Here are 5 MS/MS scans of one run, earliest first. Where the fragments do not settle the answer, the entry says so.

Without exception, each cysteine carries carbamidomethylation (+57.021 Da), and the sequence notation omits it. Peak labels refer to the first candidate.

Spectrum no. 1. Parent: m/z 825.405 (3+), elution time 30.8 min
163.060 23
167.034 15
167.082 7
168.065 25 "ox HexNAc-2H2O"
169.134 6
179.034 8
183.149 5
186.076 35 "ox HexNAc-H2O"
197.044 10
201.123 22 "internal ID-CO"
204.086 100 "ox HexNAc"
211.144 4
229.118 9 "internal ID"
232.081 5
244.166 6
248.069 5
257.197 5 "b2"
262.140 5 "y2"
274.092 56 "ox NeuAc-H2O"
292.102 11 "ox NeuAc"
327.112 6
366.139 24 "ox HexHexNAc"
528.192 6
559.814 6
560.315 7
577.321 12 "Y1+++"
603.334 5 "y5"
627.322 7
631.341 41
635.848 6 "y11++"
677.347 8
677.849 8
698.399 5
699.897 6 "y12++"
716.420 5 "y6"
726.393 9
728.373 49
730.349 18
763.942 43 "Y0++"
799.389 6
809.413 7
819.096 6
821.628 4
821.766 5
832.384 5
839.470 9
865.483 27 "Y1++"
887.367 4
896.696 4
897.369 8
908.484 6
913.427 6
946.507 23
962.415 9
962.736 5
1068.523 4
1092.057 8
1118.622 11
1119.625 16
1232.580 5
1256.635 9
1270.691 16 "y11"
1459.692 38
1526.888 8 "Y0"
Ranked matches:
* KKPT(+947.32)ENIIIDLDK (confidence 0.90)
Calculated mass: 2473.1946 Da
Intensity explained: 47%
Neutral mass: 2473.193 Da

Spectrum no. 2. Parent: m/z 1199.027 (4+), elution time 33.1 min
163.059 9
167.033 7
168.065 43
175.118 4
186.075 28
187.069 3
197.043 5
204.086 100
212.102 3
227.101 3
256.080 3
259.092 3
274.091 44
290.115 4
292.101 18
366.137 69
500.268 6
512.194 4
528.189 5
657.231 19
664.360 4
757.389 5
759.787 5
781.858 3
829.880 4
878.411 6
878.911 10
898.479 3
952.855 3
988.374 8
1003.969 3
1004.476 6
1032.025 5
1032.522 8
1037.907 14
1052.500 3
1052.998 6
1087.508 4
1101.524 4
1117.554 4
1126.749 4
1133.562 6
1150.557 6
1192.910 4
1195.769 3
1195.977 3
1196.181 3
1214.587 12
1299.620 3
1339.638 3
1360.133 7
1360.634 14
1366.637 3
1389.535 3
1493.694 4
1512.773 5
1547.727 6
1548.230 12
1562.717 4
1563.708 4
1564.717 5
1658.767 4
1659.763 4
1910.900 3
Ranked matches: unidentified
Neutral mass: 4792.079 Da

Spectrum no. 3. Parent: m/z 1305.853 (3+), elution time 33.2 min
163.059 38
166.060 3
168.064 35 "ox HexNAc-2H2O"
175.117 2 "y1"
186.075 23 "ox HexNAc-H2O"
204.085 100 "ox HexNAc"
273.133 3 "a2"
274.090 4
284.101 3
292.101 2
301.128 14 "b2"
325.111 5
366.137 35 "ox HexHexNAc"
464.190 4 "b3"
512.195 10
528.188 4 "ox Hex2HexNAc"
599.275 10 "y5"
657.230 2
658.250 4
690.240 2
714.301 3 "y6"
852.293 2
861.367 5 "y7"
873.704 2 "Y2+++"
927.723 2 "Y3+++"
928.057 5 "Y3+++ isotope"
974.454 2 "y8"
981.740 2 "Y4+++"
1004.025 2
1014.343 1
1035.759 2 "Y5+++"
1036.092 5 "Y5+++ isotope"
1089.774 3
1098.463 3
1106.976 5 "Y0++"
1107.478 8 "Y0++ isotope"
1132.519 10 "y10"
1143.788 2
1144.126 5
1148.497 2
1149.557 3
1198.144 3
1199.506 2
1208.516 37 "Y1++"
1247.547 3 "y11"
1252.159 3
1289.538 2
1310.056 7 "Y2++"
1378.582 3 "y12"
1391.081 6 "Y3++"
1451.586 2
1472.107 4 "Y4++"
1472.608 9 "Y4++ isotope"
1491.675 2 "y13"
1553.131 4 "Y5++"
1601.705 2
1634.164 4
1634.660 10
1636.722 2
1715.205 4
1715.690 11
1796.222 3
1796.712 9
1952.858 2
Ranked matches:
* YHYNGSLMDGTLFDSSYSR plus an N-glycan near 1703 Da; its composition is open (confidence 0.90)
Neutral mass: 3914.537 Da

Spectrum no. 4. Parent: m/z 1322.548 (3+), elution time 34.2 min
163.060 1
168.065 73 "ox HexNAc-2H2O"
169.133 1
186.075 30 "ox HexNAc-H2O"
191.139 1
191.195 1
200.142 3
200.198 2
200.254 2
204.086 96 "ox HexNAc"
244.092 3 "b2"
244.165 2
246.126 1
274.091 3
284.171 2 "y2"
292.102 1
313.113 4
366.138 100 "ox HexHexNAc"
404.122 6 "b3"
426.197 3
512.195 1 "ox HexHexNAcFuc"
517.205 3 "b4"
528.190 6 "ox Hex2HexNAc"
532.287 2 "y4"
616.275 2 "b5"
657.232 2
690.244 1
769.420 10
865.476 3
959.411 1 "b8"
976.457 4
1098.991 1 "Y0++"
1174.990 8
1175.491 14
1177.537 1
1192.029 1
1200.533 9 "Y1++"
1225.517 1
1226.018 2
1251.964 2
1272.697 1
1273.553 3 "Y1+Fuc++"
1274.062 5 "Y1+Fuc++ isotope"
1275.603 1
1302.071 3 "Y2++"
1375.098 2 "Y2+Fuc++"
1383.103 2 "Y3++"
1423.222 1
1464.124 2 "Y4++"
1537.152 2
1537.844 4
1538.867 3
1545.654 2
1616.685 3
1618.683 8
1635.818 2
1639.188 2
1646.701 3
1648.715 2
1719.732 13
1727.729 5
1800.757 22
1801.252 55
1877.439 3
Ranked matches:
* DQCIVDDITYNVNDTFHK carrying about 1769 Da of N-glycan of unsettled composition (confidence 0.90)
Neutral mass: 3964.622 Da

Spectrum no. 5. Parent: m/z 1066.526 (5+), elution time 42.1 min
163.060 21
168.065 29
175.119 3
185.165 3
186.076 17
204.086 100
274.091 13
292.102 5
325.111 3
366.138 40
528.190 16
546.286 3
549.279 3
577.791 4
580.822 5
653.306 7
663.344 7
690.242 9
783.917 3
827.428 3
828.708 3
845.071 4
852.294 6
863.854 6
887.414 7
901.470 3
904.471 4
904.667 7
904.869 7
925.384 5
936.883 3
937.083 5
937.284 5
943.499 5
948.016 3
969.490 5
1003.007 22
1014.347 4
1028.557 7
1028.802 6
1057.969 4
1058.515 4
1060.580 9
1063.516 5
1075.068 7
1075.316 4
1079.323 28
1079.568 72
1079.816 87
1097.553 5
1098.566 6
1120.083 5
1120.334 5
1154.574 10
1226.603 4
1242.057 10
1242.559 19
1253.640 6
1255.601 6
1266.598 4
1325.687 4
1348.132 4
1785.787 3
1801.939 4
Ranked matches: no confident match
Neutral mass: 5327.594 Da

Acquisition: Peptides were produced with trypsin as the protease. Peptides were fragmented with HCD.